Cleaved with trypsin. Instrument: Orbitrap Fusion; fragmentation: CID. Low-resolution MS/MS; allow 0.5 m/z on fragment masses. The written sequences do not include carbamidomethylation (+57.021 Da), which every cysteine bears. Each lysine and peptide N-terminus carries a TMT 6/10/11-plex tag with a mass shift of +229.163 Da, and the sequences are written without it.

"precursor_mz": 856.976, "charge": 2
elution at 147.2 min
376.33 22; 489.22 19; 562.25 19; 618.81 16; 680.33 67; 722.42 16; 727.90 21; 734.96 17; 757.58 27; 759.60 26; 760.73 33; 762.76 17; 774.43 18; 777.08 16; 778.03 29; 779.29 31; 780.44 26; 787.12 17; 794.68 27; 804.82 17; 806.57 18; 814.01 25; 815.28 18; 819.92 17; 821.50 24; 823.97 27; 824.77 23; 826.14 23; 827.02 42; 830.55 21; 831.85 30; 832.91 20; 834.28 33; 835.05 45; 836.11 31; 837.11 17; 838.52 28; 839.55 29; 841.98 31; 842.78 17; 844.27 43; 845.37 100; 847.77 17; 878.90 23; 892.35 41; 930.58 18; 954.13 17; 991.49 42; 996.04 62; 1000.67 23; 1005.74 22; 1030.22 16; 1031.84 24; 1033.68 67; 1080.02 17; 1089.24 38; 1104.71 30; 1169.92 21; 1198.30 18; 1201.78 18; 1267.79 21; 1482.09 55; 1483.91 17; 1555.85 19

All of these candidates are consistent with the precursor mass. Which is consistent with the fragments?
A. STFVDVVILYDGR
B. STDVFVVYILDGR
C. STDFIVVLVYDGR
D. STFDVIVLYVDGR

STFDVIVLYVDGR (D).

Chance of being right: 99%
Ions assigned:
* 680.33 = b4
* 722.42 = y6
* 779.29 = b5
* 821.50 = y7
* 847.77 = prec-H2O^2
* 892.35 = b6
* 991.49 = b7
* 1033.68 = y9
* 1104.71 = b8
* 1267.79 = b9